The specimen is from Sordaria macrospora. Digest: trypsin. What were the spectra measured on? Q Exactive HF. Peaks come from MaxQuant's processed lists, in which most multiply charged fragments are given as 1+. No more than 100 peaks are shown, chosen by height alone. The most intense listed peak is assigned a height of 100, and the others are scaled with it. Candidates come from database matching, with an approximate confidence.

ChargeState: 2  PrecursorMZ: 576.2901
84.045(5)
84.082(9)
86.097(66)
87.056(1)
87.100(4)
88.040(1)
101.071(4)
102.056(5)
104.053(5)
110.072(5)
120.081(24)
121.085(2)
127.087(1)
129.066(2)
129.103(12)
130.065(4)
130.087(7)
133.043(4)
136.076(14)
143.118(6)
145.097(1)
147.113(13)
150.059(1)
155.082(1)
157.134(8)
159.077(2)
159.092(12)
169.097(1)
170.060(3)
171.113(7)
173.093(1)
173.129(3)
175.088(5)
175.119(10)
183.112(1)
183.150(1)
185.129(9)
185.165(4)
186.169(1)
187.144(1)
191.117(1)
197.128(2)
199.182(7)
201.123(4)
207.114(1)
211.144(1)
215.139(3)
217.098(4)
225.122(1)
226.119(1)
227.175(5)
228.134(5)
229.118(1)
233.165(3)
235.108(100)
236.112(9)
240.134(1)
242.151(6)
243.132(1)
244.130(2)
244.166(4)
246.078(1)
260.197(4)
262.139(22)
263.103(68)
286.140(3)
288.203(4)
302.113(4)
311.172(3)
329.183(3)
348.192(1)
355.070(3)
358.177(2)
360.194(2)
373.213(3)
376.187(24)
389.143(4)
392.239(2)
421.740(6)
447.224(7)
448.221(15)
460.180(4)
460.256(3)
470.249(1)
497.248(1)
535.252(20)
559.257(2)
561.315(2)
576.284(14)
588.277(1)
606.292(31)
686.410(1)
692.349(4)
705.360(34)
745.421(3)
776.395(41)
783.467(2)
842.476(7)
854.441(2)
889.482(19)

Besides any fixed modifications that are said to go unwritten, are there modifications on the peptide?
No modifications to list.

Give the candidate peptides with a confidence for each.
DFLAVASWDK, almost certain, 99%

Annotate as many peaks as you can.
147.113 is y1+ +K, 262.139 is y2+ +D, 448.221 is y3+ +W, 535.252 is y4+ +S, 606.292 is y5+ +A, 705.360 is y6+ +V, 776.395 is y7+ +A, 889.482 is y8+ +L, 263.103 is b2+ +DF, 376.187 is b3+ +L, 447.224 is b4+ +A, 129.103 is y1-H2O+, 130.087 is y1-NH3+, 244.130 is y2-H2O+, 588.277 is y5-H2O+, 358.177 is b3-H2O+, 88.040 is a1+, 235.108 is a2+, 348.192 is a3+, 143.118 is internal-AV-CO, 157.134 is internal-LA-CO, 159.077 is internal-AS, 171.113 is internal-AV, 185.129 is internal-LA, 242.151 is internal-AVA, 302.113 is internal-WD, 329.183 is internal-AVAS, 389.143 is internal-SWD, 460.180 is internal-ASWD, 84.082 is Imm-K-NH3, 86.097 is Imm-L/I, 120.081 is Imm-F, 159.092 is Imm-W, 87.100 is Imm-L/I 13C, 121.085 is Imm-F 13C, 236.112 is a2+ 13C

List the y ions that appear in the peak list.
y1, y2, y3, y4, y5, y6, y7 and y8.